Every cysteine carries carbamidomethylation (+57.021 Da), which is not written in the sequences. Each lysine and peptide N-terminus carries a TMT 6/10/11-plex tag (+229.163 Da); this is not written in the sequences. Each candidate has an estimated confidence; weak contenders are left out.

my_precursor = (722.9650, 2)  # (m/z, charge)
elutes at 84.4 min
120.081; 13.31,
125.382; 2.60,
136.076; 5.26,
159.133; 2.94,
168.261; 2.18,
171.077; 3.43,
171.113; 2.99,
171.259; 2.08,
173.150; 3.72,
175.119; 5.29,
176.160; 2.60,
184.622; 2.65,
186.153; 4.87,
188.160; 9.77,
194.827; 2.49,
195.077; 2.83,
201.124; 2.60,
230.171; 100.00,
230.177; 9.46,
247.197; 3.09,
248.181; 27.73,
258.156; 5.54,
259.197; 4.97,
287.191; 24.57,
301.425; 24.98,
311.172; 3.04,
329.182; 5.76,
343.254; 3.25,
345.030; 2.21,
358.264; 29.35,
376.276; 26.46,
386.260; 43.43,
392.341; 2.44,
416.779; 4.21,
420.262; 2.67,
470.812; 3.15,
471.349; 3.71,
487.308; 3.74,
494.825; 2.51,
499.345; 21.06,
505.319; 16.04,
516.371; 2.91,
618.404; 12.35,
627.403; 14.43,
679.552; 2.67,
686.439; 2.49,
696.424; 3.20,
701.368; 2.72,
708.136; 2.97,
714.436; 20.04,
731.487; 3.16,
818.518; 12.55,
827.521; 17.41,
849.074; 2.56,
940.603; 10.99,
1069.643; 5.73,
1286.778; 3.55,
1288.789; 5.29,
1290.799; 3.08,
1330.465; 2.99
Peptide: GVLQSLIEK
Match confidence: 99%
Chemical formula: C60[13C]8H119N13[15N]2O18; Error: +6.1 ppm; Explained intensity: 67%; Backbone bonds with an ion: 8 of 8; From protein: Protein strawberry notch homolog 1 (Sbno1, Q689Z5); Location: 657-665; Organism: Mus musculus
Matched peaks:
y1	376.276
y2	505.319
y3	618.404
y4	731.487
y5	818.518
b1	287.191
b2	386.260
b3	499.345
b4	627.403
b5	714.436
b6	827.521
b7	940.603
b8	1069.643
y2-H2O	487.308
b5-H2O	696.424
a1	259.197
a2	358.264
a3	471.349
a5	686.439
SL internal	201.124
LQS-H2O internal	311.172
LQS internal	329.182
whole tag	230.171

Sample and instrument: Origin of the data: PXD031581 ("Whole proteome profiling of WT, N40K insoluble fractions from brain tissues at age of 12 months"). The sample was sourced from Mus musculus. Sample conditions: run type: fraction series; material: hippocampus; time: 12 months of age; extract: RIPA-insoluble fraction (8 M urea, 2% SDS); tmt mix: wild type and N40K transgenic; fraction: 35. Cleaved with trypsin. Spectra were recorded on Q Exactive HF using HCD fragmentation.